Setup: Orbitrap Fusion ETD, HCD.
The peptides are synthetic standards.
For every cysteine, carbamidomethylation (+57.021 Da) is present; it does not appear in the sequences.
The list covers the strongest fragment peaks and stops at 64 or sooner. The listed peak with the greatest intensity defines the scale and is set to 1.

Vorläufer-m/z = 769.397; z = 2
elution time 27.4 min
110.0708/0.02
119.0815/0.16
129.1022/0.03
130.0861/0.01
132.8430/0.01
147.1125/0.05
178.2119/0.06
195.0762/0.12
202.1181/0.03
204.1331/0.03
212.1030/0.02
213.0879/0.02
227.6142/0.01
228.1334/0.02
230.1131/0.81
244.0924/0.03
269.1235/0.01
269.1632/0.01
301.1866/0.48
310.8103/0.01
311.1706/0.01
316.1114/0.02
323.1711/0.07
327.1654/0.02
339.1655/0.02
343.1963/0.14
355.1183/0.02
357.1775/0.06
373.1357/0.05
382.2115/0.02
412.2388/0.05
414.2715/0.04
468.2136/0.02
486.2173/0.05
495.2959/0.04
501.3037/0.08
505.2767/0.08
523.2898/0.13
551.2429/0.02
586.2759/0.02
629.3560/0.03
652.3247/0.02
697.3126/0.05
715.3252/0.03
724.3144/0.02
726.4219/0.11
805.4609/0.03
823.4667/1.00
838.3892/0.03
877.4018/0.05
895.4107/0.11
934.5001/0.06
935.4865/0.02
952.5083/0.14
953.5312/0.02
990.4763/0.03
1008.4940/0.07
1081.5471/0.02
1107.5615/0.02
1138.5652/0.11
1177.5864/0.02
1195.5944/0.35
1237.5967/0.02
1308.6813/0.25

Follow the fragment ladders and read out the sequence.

In neutral form, the 2+ precursor at m/z 769.397 has a mass of 1536.779 Da.

From a start of water plus a proton (19.018), the y ions read from the C-terminal end:
y1 147.1125: +128.0947 = K
y2 204.1331: +57.0206 = G
y3 301.1866: +97.0535 = P
y4 414.2715: +113.0849 = L/I
y5 501.3037: +87.0322 = S
y? 629.3560: +128.0523 = a gap that may be Q, or A + G (this step gives no order)
y? 726.4219: +97.0659 = P
y? 823.4667: +97.0448 = P
y? 952.5083: +129.0416 = E
y? 1081.5471: +129.0388 = E
y? 1138.5652: +57.0181 = G
y? 1195.5944: +57.0292 = G
y? 1308.6813: +113.0869 = L/I
Subtract the last y ion from the whole peptide (MH+): 229.11 = a gap that may be Q + T (this step gives no order)

b series read N-terminus first; origin at a proton (1.007):
b2 230.1131: +229.1058 = a gap that may be Q + T (this step gives no order)
b3 343.1963: +113.0832 = L/I
b? 586.2759: +243.0796 = a gap that may be D + Q, or E + N (this step gives no order)
b? 715.3252: +129.0493 = E
b? 1237.5967: +522.2715 = a gap, left open
Gap from the last b ion to MH+ - H2O: 282.18 = a gap, left open

From these steps alone: {229.1058}LGGEEPP{128.0523}SLPGK. L is written for L/I.

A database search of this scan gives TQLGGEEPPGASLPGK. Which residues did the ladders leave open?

TQ weighs 229.106, for the gap of 229.1058.
GA weighs 128.059, for the gap of 128.0523.
Calculated mass 1536.778 Da; observed 1536.779 Da.

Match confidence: almost certain
Fragment matches: y1-H2O at 129.1022 | y1-NH3 at 130.0861 | y1 at 147.1125 | a2 at 202.1181 | y2 at 204.1331 | b2-H2O at 212.1030 | b2-NH3 at 213.0879 | int LGG at 228.1334 | b2 at 230.1131 | int GGE at 244.0924 | y3 at 301.1866 | int GEE at 316.1114 | int PPGA at 323.1711 | b3 at 343.1963 | int LGGE at 357.1775 | int GGEE at 373.1357 | b4-H2O at 382.2115 | y9²⁺ at 412.2388 | y4 at 414.2715 | y5 at 501.3037 | int PPGASL at 523.2898 | b6 at 586.2759 | y7 at 629.3560 | b7-H2O at 697.3126 | b7 at 715.3252 | y8 at 726.4219 | y9-H2O at 805.4609 | y9 at 823.4667 | y10-H2O at 934.5001 | y10-NH3 at 935.4865 | y10 at 952.5083 | y11 at 1081.5471 | y12 at 1138.5652 | y13-H2O at 1177.5864 | y13 at 1195.5944 | b13 at 1237.5967 | y14 at 1308.6813